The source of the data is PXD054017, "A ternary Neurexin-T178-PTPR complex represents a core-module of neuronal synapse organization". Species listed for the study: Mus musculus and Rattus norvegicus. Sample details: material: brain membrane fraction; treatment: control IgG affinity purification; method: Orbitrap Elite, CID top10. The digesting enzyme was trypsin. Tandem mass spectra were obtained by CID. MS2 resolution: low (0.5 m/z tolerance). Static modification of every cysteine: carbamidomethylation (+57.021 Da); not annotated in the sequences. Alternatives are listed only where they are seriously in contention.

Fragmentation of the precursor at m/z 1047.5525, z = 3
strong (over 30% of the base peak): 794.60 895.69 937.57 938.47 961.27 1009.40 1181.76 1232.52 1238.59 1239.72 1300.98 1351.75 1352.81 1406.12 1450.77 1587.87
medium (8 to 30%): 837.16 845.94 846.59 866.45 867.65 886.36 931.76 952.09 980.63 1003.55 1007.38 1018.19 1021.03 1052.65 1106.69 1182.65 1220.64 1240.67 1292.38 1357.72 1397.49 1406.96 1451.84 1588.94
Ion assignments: 794.60 = y14^2; 837.16 = b15-H2O^2; 845.94 = b15^2; 866.45 = y7; 895.69 = b16^2; 937.57 = y8; 938.47 = y8 13C; 961.27 = y17^2; 980.63 = b18^2 or y26^3; 1052.65 = y9; 1181.76 = y10; 1182.65 = y10 13C; 1220.64 = b11 or y11-H2O; 1232.52 = y22^2; 1238.59 = y11; 1239.72 = y11 13C; 1292.38 = y23-H2O^2; 1351.75 = y12; 1352.81 = y12 13C; 1357.72 = y24^2; 1397.49 = y25-H2O^2; 1406.12 = y25^2; 1450.77 = y13; 1451.84 = y13 13C; 1587.87 = y14; 1588.94 = y14 13C
Best match: NSKPIHTTILN(deam)PHVHVIGEDAACIAYIR
Confidence in the match: likely
Could also be: N(deam)SKPIHTTILNPHVHVIGEDAACIAYIR - unlikely
Observed mass: 3139.636 Da